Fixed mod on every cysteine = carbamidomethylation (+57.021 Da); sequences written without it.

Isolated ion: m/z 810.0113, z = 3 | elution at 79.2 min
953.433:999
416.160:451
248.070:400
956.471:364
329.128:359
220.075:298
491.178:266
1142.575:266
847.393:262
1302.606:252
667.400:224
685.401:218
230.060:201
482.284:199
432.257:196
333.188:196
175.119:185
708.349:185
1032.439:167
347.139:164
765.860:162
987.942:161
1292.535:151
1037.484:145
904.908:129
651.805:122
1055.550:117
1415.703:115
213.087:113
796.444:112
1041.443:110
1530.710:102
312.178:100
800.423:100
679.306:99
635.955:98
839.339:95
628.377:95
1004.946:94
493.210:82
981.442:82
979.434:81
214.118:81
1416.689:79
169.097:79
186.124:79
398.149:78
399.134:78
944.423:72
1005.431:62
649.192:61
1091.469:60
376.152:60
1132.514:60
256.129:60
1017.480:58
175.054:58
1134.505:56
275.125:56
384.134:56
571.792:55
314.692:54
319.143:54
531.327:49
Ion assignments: [(175.119, "y(1)"), (312.178, "y(2)"), (482.284, "y(4)"), (667.400, "y(6)"), (796.444, "y(7)"), (956.471, "y(8)"), (1055.550, "y(9)"), (1142.575, "y(10)"), (571.792, "y(10)²⁺"), (1302.606, "y(11)"), (651.805, "y(11)²⁺"), (1415.703, "y(12)"), (708.349, "y(12)²⁺"), (1530.710, "y(13)"), (765.860, "y(13)²⁺"), (847.393, "y(14)²⁺"), (904.908, "y(15)²⁺"), (1041.443, "y(17)²⁺"), (1134.505, "y(19)²⁺"), (248.070, "b(2)"), (347.139, "b(3)"), (1032.439, "y(17)-H2O²⁺"), (230.060, "b(2)-H2O"), (329.128, "b(3)-H2O"), (220.075, "a(2)"), (319.143, "a(3)"), (186.124, "int. GK")]
Interpretation: CSVCP(ox)DYDLCSVCEGKGLHR (confidence 0.90)
Calculated monoisotopic mass: 2427.0076 Da | Share of listed intensity explained: 50% | Backbone bonds with an ion: 16 of 19

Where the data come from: Conditions of this sample: organism: Homo sapiens; material: cell line lysate, R-catcher-enriched proteins; treatment: R-catcher pull-down (N-terminal arginylation binder); extract: whole-protein tryptic digest, high-pH RPLC fractionated; fraction: high-pH fraction 10. The digesting enzyme was trypsin. These are HCD spectra acquired on Q Exactive.